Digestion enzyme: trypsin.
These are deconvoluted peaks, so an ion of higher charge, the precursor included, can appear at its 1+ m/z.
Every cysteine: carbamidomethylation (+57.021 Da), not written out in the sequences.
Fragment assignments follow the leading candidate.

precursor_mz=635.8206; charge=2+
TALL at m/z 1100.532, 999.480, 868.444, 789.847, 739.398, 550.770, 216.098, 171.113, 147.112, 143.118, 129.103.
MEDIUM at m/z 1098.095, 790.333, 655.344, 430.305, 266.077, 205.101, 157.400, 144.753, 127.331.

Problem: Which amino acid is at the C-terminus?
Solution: Residue: lysine (K).

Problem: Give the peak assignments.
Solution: y1 = 147.11; y6 = 739.40; y7 = 868.44; y8 = 999.48; y9 = 1100.53; y9^2 = 550.77; b2 = 171.11; y1-H2O = 129.10; a2 = 143.12

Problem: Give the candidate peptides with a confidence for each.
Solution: AVTMETSKFEK
Match confidence: 0.99

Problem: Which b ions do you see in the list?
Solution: b2.